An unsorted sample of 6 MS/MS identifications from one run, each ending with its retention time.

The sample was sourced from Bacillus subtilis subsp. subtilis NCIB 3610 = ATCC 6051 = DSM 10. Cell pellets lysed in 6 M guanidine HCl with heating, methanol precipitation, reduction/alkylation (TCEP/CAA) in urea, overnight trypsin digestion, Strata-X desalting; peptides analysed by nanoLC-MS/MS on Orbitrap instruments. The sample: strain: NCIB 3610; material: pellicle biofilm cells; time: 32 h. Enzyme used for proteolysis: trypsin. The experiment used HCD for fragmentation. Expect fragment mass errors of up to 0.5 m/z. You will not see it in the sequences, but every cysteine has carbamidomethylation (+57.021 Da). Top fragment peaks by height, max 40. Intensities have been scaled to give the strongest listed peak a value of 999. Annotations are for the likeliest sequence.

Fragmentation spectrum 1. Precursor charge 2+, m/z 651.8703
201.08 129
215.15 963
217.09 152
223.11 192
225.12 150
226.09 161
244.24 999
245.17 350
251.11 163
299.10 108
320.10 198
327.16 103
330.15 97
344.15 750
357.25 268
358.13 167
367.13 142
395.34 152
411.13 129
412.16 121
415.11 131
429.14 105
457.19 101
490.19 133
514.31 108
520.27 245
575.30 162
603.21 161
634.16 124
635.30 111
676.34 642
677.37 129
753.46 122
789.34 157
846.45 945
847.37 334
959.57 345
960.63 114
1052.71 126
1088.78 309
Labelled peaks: 244.24: y2 +PK, 357.25: y3 +L, 520.27: y4 +Y, 676.34: y6 +GV, 789.34: y7 +L, 395.34: y7++, 846.45: y8 +G, 959.57: y9 +L, 1088.78: y10 +E, 215.15: b2 +VD, 344.15: b3 +E, 457.19: b4 +L, 514.31: b5 +G, 226.09: y2-H2O, 327.16: b3-NH3, 429.14: a4, 677.37: y6 isotope, 847.37: y8 isotope, 960.63: y9 isotope
ID: VDELGLGVYLPK
Estimated confidence: near certain, 99%
Lower-ranked matches: nothing close
Recorded at 50.5 min

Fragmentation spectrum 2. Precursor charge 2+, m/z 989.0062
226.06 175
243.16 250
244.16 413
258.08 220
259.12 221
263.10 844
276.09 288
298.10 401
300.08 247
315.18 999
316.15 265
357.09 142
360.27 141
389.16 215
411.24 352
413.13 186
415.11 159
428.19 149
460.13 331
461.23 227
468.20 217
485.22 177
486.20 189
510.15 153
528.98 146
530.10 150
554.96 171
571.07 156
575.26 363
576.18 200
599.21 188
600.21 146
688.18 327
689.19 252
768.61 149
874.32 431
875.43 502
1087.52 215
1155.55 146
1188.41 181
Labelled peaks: 276.09: y2 +EK, 389.16: y3 +I, 460.13: y4 +A, 575.26: y5 +D, 688.18: y6 +L, 874.32: y7 +W, 315.18: b3 +ANE, 428.19: b4 +L, 485.22: b5 +G, 258.08: y2-H2O, 259.12: y2-NH3, 298.10: b3-NH3, 411.24: b4-NH3, 468.20: b5-NH3
ID: ANELGYDQVLWLDAIEK
Estimated confidence: near certain, 99%
Lower-ranked matches: nothing close
Recorded at 58.7 min

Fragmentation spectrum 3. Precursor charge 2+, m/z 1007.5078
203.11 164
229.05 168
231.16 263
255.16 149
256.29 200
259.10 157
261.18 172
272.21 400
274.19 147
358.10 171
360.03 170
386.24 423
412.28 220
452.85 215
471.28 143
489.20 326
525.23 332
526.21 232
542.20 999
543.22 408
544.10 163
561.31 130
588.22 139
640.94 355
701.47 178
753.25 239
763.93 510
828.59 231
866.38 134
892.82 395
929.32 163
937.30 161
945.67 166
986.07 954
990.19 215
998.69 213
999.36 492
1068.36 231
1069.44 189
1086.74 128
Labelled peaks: 272.21: y2 +PR, 386.24: y3 +N, 542.20: y4 +R, 892.82: y15++, 231.16: b2 +TE, 360.03: b3 +E, 489.20: b4 +E, 588.22: b5 +V, 929.32: b8 +QNV, 255.16: y2-NH3, 471.28: b4-H2O, 203.11: a2, 998.69: precursor-H2O++, 999.36: precursor-NH3++, 543.22: y4 isotope
ID: TEEEVQNVMAILDRNPR
Estimated confidence: near certain, 99%
Lower-ranked matches: nothing close
Recorded at 47.5 min

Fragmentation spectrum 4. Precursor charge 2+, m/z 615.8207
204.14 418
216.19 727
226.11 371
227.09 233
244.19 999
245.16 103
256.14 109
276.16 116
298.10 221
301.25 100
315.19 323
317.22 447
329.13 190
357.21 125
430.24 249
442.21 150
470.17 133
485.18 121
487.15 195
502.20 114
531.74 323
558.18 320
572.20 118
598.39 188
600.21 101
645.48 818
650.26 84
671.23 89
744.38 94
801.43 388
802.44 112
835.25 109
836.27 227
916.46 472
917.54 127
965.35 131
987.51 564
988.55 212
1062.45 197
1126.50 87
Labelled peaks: 204.14: y2 +GK, 317.22: y3 +I, 558.18: y6 +GAI, 645.48: y7 +S, 744.38: y8 +V, 801.43: y9 +G, 916.46: y10 +D, 987.51: y11 +A, 244.19: b2 +NE, 315.19: b3 +A, 487.15: b5 +DG, 226.11: b2-H2O, 298.10: b3-NH3, 470.17: b5-NH3, 216.19: a2, 430.24: y4 or b4, 802.44: y9 isotope, 917.54: y10 isotope, 988.55: y11 isotope
ID: NEADGVSGAIIGK
Estimated confidence: near certain, 99%
Lower-ranked matches: nothing close
Recorded at 30.7 min

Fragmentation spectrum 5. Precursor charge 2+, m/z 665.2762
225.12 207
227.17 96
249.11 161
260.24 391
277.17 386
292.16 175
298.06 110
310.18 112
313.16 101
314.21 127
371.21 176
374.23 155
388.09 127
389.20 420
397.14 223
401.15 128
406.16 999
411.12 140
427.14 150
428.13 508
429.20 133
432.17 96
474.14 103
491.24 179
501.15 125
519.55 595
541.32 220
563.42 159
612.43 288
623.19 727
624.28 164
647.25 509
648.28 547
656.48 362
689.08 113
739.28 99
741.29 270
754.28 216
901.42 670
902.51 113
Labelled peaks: 310.18: y2 +YK, 397.14: y3 +S, 623.19: y5 +PE, 754.28: y6 +M, 292.16: y2-H2O, 313.16: b3-NH3, 427.14: b4-H2O, 428.13: b4-NH3, 689.08: b6-H2O, 656.48: precursor-H2O++, 429.20: b4-NH3 isotope, 624.28: y5 isotope
ID: QSNDMMPESYK
Estimated confidence: near certain, 99%
Lower-ranked matches: nothing close
Recorded at 26.2 min

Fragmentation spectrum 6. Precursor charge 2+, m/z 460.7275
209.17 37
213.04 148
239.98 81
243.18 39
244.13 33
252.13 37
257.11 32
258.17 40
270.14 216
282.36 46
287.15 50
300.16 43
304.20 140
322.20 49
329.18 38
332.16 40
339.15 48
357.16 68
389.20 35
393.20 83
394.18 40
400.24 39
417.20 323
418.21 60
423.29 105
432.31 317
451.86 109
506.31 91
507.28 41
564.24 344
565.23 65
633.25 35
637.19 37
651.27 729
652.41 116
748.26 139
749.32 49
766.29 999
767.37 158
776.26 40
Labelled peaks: 304.20: y2 +ER, 417.20: y3 +L, 564.24: y4 +F, 651.27: y5 +S, 766.29: y6 +D, 432.31: y7++ +P, 270.14: b3 +GPD, 357.16: b4 +S, 287.15: y2-NH3, 400.24: y3-NH3, 633.25: y5-H2O, 748.26: y6-H2O, 423.29: y7-H2O++, 252.13: b3-H2O, 339.15: b4-H2O, 451.86: precursor-H2O++, 418.21: y3 isotope, 565.23: y4 isotope, 652.41: y5 isotope, 767.37: y6 isotope
ID: GPDSFLER
Estimated confidence: near certain, 99%
Lower-ranked matches: nothing close
Recorded at 30.7 min